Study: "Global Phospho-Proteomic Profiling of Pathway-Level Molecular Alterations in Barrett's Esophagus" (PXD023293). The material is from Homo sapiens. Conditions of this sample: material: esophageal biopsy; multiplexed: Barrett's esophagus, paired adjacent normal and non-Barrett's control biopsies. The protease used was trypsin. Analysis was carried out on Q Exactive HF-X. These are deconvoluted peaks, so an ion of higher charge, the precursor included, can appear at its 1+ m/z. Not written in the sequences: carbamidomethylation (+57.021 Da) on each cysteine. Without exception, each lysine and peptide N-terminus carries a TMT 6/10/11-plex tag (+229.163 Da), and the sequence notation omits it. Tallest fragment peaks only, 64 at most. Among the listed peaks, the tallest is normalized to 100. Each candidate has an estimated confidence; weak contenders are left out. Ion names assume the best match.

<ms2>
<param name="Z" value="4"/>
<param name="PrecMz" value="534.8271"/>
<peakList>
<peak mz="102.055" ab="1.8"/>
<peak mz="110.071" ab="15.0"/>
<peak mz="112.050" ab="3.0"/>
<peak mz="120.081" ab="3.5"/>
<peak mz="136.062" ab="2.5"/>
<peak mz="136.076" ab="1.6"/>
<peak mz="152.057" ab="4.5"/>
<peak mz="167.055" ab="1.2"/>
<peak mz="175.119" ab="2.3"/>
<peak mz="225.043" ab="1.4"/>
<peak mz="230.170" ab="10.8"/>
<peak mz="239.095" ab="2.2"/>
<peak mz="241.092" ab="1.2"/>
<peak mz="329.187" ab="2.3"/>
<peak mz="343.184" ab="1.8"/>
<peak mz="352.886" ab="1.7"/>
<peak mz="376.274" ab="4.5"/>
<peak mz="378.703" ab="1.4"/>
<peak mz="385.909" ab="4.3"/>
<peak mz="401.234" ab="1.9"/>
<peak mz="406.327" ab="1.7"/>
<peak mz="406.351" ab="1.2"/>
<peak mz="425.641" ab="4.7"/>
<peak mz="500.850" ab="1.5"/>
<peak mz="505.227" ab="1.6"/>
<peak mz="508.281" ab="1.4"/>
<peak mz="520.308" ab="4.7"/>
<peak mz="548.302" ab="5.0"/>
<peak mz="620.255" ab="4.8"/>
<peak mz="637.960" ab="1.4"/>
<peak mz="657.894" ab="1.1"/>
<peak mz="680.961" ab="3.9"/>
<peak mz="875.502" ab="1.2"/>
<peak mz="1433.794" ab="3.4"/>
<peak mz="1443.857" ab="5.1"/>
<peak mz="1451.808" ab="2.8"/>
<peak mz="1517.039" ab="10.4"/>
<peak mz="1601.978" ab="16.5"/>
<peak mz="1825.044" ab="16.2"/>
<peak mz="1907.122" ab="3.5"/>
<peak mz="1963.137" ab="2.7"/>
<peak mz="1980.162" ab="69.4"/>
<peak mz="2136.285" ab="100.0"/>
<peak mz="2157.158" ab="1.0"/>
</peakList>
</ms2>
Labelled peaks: y1 +K (376.274) | y5 2+ (637.960) | y5 3+ (425.641) | y7 +LE (1517.039) | b2 +CD (505.227) | b3 +D (620.255) | precursor (2136.285) | imm(E) (102.055) | intact tag (230.170)
ID: CDDLEALKKK, 0.90
Molecular formula: C83[13C]16H170N18[15N]4O26S; Calculated mass: 2135.2796 Da; Mass error: -0.1 ppm; Share of listed intensity explained: 42%; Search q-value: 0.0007; Species: Homo sapiens; Neutral mass: 2135.279 Da